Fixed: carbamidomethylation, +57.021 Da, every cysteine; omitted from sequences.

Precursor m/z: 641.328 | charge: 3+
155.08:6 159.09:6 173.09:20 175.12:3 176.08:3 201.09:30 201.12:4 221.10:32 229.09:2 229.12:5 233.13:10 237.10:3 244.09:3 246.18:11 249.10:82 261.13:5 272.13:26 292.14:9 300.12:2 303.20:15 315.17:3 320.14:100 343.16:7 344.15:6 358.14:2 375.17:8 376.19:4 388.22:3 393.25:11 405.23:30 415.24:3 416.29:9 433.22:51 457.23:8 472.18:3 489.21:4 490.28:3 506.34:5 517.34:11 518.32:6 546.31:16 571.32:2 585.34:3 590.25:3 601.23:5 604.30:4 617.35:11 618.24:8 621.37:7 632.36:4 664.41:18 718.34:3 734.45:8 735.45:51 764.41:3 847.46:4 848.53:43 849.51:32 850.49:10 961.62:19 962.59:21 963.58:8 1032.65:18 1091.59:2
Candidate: AEAAPYNNELDLDIFVK
Confidence in the match: secure
Modifications: none
Calculated monoisotopic mass: 1920.9469 Da
Bonds covered: 9 of 16
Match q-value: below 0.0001
Order not shown by the fragments: A1-E2, P5-N8, E9-D11, V16-K17
Annotated peaks: 246.18 -> y2 | 393.25 -> y3 | 506.34 -> y4 | 621.37 -> y5 | 734.45 -> y6 | 546.31 -> y9++ | 201.09 -> b2 | 272.13 -> b3 | 343.16 -> b4 | 173.09 -> a2 | 315.17 -> a4

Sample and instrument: Species: Bombyx mori. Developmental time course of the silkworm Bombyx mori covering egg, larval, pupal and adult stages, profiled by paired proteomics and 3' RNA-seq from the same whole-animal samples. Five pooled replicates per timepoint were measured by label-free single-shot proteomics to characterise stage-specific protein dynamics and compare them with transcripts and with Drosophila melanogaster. The sample: material: whole animal; time: egg, freshly laid (white); stage: egg. Protease for the digest: trypsin. Setup: Orbitrap Exploris 480, HCD.